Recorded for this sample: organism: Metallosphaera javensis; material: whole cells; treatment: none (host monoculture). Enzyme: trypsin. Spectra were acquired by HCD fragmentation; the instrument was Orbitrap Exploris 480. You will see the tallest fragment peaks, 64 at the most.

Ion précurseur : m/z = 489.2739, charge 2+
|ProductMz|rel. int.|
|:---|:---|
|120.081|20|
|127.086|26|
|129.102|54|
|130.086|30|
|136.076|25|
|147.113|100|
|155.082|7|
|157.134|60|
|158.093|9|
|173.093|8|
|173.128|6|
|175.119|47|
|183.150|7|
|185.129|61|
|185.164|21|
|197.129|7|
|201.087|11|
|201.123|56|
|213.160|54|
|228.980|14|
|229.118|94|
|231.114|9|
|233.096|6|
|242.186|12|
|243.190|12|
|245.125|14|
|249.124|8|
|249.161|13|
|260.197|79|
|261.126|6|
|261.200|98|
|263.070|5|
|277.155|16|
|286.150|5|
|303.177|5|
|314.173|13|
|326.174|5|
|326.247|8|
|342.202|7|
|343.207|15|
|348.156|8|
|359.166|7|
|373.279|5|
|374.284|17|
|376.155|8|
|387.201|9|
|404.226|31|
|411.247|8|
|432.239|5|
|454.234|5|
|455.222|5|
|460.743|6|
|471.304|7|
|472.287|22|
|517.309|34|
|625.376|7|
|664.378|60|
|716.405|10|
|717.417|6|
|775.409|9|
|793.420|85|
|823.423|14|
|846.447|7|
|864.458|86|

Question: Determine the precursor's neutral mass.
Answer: 976.533 Da; that is (m/z − 1.00728) times 2.

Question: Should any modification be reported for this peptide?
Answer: Negative.

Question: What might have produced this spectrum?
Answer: {"IAEFLTQR": 0.99}

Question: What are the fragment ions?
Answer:
175.119	y1+
303.177	y2+
404.226	y3+
517.309	y4+
664.378	y5+
793.420	y6+
864.458	y7+
185.129	b2+
314.173	b3+
158.093	y1-NH3+
286.150	y2-NH3+
387.201	y3-NH3+
775.409	y6-H2O+
846.447	y7-H2O+
157.134	a2+
348.156	int(AEF)
120.081	Imm-F